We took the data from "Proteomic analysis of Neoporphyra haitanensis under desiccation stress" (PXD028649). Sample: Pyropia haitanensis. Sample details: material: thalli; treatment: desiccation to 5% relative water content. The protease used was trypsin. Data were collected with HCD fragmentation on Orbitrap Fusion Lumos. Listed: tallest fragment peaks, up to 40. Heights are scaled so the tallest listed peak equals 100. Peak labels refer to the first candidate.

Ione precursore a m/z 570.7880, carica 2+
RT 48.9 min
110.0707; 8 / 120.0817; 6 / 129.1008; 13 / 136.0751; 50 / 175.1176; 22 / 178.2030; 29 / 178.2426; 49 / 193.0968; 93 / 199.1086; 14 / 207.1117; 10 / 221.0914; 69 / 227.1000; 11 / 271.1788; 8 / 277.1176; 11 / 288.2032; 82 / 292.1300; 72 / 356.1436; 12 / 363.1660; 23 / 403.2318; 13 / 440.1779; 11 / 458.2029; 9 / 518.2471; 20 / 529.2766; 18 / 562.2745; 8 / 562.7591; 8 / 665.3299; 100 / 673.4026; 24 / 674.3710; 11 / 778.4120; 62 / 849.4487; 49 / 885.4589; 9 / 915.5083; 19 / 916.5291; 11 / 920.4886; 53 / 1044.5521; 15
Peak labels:
m/z 175.1176: y(1)
m/z 288.2032: y(2)
m/z 403.2318: y(3)
m/z 665.3299: y(5)
m/z 778.4120: y(6)
m/z 849.4487: y(7)
m/z 920.4886: y(8)
m/z 221.0914: b(2)
m/z 292.1300: b(3)
m/z 363.1660: b(4)
m/z 271.1788: y(2)-NH3
m/z 193.0968: a(2)
m/z 562.2745: prec-NH3^2+
m/z 120.0817: Imm-F
m/z 136.0751: Imm-Y
Best candidate: GYAAIFDDLR (0.99)
Modifications: none | Precursor mass error: +0.3 ppm | Intensity explained: 69% | From protein: Uncharacterized protein (I4F81_010392, A0ACC3CCR9) | Order not fixed by the main ion series: G1-Y2, F6-D7